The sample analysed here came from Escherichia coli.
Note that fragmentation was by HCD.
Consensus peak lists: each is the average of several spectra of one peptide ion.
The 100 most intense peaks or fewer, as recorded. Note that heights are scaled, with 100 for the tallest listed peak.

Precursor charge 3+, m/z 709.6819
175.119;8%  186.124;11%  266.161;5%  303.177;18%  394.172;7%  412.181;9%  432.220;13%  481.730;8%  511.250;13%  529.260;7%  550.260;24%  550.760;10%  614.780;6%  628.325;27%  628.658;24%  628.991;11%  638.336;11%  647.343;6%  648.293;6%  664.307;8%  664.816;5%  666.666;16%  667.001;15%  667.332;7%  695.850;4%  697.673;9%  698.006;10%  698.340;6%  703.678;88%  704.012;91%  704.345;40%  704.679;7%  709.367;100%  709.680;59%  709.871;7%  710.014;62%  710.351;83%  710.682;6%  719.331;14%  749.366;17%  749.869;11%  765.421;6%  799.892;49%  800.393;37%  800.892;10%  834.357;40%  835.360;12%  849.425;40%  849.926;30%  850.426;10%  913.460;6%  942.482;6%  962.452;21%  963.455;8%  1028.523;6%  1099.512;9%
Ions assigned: 175.119 (y1+ +R), 303.177 (y2+ +Q), 432.220 (y3+ +E), 648.293 (y5+ +TD), 719.331 (y6+ +A), 834.357 (y7+ +D), 962.452 (y8+ +K), 481.730 (y8++), 1099.512 (y9+ +H), 550.260 (y9++), 614.780 (y10++ +E), 749.366 (y13++ +GIV), 799.892 (y14++ +T), 849.425 (y15++ +V), 628.325 (y17+++ +GK), 666.666 (y18+++ +N(+0.98)), 529.260 (b5+), 1028.523 (b10+), 647.343 (b12++ +HK), 412.181 (b4-H2O+), 511.250 (b5-H2O+), 638.336 (b12-H2O++), 695.850 (b13-H2O++), 703.678 (parent-H2O+++), 709.680 (parent+++), 186.124 (internal GK), 266.161 (internal HK), 550.760 (y9++ iso1), 628.658 (y17+++ iso1), 628.991 (y17+++ iso2), 667.001 (y18+++ iso1), 667.332 (y18+++ iso2), 704.012 (parent-H2O+++ iso1), 704.345 (parent-H2O+++ iso2), 704.679 (parent-H2O+++ iso3), 710.014 (parent+++ iso1), 710.351 (parent+++ iso2), 710.682 (parent+++ iso3), 749.869 (y13++ iso1), 800.393 (y14++ iso1), 800.892 (y14++ iso2), 835.360 (y7+ iso1), 849.926 (y15++ iso1), 850.426 (y15++ iso2), 963.455 (y8+ iso1)
ID: EN(+0.98)GKVTGIVEHKDATDEQR [0.99]
PTMs: deamidation on N2
Elemental formula: C87H143N27O35
Calculated mass: 2126.0240 Da
Bond coverage: 14 of 18
From protein: Bifunctional protein GlmU (glmU, P0ACC7)
Location: 145-163
Order not fixed by the main ion series: G3-K4, G7-V9, T15-D16